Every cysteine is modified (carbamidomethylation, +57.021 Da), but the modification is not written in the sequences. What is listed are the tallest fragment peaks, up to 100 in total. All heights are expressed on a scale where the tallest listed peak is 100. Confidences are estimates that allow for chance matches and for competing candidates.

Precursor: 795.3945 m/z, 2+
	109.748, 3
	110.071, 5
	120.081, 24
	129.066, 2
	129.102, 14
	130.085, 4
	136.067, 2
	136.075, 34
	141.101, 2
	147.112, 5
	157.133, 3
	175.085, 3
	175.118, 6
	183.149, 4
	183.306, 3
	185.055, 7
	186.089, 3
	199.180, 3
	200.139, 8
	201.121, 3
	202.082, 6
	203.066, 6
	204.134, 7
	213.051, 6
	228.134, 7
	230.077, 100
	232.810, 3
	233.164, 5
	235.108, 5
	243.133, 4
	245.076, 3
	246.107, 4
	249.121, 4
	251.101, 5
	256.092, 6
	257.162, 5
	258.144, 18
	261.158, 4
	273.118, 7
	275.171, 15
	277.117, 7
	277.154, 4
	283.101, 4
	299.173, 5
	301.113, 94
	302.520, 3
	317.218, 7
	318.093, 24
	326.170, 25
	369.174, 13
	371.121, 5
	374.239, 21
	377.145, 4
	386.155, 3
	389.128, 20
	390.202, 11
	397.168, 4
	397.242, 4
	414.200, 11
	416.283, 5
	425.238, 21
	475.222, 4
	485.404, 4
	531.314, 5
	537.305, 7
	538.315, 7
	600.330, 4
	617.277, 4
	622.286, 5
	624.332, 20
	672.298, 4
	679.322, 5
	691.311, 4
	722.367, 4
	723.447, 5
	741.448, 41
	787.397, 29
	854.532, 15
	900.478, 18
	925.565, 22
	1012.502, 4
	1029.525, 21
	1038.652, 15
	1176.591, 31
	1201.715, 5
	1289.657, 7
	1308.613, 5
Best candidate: DNALFELYSYVQK, probability 0.99
Chemical formula: C74H108N16O23
Monoisotopic mass: 1588.7773 Da
Mass error: -1.8 ppm
Explained intensity: 61%
Cleavages seen: 11 of 12
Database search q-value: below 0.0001
From protein: PLXNA (MEDL_5038, A0A8S3Q238)
Residues: 458-470
Organism: Mytilus edulis
Peak identities:
mz,ion
147.11,y1
275.17,y2
374.24,y3
537.31,y4
624.33,y5
787.40,y6
900.48,y7
1029.53,y8
1176.59,y9
230.08,b2
301.11,b3
414.20,b4
129.10,y1-H2O
130.09,y1-NH3
257.16,y2-H2O
258.14,y2-NH3
1012.50,y8-NH3
213.05,b2-NH3
283.10,b3-H2O
397.17,b4-NH3
672.30,b6-H2O
202.08,a2
273.12,a3
186.09,int NA
200.14,int VQ-CO
228.13,int VQ
233.16,int LF-CO
243.13,int EL
249.12,int FE-CO
251.10,int YS
261.16,int LF
277.12,int FE
277.15,int LY
299.17,int NAL
390.20,int LFE
120.08,Imm-F
136.08,Imm-Y

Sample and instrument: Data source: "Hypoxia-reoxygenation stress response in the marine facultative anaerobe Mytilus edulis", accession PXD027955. This sample is of Mytilus edulis origin. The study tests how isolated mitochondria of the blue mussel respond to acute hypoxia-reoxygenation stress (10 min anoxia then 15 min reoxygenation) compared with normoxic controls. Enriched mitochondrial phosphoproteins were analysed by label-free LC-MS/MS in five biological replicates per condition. Recorded for this sample: material: digestive gland mitochondria; extract: phosphoprotein enrichment; treatment: normoxic control. Proteolysis was carried out with trypsin. Acquisition was done on Q Exactive.